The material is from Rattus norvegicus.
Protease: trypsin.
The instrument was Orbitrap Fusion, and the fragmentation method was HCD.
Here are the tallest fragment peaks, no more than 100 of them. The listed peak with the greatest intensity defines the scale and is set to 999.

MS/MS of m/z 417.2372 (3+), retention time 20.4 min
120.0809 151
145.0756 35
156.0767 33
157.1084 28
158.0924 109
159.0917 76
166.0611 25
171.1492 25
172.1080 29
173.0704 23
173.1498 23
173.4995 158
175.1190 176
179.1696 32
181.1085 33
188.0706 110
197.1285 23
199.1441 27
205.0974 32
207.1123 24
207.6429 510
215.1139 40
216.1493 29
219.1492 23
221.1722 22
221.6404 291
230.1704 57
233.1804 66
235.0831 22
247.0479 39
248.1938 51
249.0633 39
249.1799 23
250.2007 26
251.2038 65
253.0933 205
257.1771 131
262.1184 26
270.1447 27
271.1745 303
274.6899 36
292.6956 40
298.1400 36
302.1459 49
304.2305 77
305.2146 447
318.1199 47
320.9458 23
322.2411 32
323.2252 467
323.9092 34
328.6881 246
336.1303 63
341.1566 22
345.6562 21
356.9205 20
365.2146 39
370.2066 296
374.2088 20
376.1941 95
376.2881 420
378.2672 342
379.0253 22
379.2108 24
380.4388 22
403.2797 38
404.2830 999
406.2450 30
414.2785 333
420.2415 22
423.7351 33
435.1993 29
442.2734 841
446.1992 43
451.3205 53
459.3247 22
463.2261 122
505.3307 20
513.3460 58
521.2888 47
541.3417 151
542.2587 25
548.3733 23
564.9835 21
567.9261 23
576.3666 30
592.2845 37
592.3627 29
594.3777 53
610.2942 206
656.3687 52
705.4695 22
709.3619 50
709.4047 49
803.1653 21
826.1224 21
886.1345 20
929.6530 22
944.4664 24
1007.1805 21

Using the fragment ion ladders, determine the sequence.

Precursor neutral mass is 1248.690 Da (m/z 417.2372, charge state 3+).

Take water plus a proton (19.018) as the start and read the y series from the C-terminus:
y1 175.1190: +156.1012 = R
y 376.1941: +201.0751 = perhaps N + S (order unknown)
y 463.2261: +87.0320 = S
y 610.2942: +147.0681 = F
y 709.3619: +99.0677 = V
Remaining mass between the last y ion and MH+: 540.34 = perhaps H + V, after taking off the terminal +304.21 (order unknown)

From the N-terminus, the b series, with one proton (1.007) as its origin:
b1 442.2734: +441.2661 = H with the terminal +304.21
b2 541.3417: +99.0683 = V

Sequence with mass gaps: (+304.21)-HVVFS[201.0751 Da]R.

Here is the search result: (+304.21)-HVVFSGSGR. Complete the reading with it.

201.0751: GSG, 201.075 by calculation
Its calculated mass is 1248.690 Da, and the precursor gives 1248.690.

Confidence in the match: high
Annotation: 175.1190 y1, 376.1941 y4, 463.2261 y5, 610.2942 y6, 709.3619 y7, 442.2734 b1, 221.6404 b1^2, 541.3417 b2, 271.1745 b2^2, 157.1084 y1-H2O, 158.0924 y1-NH3, 215.1139 y2-NH3, 302.1459 y3-NH3, 446.1992 y5-NH3, 592.2845 y6-H2O, 414.2785 a1, 513.3460 a2, 120.0809 F immonium, 305.2146 cleaved tag